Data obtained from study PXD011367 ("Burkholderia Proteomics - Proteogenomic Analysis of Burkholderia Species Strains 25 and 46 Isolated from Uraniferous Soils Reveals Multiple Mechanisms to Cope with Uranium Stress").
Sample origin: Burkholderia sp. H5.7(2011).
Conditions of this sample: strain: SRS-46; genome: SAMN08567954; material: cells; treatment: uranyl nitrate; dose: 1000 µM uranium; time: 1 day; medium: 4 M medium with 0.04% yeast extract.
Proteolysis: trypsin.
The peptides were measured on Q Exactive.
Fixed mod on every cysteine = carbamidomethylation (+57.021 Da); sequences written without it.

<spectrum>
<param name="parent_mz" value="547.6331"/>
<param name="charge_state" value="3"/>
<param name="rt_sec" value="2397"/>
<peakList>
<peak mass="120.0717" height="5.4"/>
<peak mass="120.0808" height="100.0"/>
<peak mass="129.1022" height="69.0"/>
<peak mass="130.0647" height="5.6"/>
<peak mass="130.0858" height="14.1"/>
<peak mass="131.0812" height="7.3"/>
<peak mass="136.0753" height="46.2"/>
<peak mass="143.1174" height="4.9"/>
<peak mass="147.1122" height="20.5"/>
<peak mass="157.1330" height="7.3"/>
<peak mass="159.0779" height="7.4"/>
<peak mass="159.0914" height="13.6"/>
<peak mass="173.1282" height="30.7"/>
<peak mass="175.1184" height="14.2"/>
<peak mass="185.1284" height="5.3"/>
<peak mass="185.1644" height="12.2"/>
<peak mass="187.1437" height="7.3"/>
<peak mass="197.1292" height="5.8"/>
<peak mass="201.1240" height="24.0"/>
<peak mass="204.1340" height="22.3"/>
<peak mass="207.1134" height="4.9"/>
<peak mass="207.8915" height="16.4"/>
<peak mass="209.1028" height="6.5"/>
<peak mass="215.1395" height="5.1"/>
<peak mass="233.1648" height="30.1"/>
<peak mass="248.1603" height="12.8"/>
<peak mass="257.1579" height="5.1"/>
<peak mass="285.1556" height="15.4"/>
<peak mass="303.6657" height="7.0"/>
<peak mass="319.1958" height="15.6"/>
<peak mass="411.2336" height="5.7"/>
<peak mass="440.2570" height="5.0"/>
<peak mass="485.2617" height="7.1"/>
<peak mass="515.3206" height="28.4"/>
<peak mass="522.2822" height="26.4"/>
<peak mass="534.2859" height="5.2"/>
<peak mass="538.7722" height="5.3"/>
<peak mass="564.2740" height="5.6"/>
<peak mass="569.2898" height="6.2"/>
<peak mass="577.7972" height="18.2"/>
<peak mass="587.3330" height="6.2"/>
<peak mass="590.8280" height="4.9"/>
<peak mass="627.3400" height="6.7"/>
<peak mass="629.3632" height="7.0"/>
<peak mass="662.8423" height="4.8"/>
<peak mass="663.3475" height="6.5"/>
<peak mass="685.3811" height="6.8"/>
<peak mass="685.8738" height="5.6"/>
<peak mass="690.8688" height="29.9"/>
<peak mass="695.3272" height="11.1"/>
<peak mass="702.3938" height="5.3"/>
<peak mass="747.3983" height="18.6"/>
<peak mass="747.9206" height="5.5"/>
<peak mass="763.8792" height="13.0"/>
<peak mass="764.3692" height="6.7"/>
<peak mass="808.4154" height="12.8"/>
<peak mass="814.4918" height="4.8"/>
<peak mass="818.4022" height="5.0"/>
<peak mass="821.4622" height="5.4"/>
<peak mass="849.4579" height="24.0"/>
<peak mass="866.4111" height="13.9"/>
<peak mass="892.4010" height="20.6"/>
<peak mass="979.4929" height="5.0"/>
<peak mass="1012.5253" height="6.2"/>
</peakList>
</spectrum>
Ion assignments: 147.1122 y1 +K, 248.1603 y2 +T, 319.1958 y3 +A, 515.3206 y5 +PV, 629.3632 y6 +N, 690.8688 y12(2+), 747.3983 y13(2+) +I, 702.3938 b6, 849.4579 b7 +F, 1012.5253 b8 +Y, 129.1022 y1-H2O, 130.0858 y1-NH3, 201.1240 y4-NH3(2+), 979.4929 y9-NH3, 233.1648 a2, 821.4622 a7, 197.1292 int. PV, 120.0808 imm(F), 136.0753 imm(Y)
Best match: FIERVGFYNPVATK (99%)
PTMs: none; Formula: C78H117N19O20; Theoretical neutral mass: 1639.8722 Da; Order not fixed by the main ion series: E3-G6, P10-V11